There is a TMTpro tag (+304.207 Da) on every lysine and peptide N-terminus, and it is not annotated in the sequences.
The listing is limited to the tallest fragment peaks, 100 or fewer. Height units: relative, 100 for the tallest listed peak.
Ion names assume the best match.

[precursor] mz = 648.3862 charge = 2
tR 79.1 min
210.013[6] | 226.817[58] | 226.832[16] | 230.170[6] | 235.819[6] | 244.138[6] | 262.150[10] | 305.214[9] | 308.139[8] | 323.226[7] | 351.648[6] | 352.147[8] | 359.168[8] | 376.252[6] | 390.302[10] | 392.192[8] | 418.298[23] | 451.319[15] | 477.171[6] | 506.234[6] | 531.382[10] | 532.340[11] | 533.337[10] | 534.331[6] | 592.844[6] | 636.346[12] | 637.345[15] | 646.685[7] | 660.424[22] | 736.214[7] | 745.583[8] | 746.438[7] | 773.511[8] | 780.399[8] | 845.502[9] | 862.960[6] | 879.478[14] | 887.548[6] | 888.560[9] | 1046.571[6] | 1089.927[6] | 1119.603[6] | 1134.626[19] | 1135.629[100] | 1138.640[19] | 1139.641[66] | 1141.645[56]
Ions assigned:
y2	262.150
y5	636.346
b1	418.298
b2	531.382
b3	660.424
b4	773.511
b5	887.548
y2-H2O	244.138
y3-NH3	392.192
y4-NH3	506.234
a1	390.302
whole tag	305.214
Putative peptide: LIELNFSR, almost certain
Modified residues: only the fixed ones
Calculated mass: 1294.7570 Da
Explained intensity: 19%
Bonds covered: 6 of 7
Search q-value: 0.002
Protein's organism: Bdellovibrio bacteriovorus
Residues the ladder does not order: S7-R8

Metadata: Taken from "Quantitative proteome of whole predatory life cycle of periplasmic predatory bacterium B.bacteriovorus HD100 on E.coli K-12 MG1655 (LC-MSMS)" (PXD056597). The sample comes from Bdellovibrio bacteriovorus HD100. Conditions of this sample: strain: HD100 and K-12 MG1655; material: cell pellet; genotype: wild type; medium: Ca/HEPES buffer. The proteins had been digested by trypsin. These spectra were measured on Orbitrap Fusion Lumos.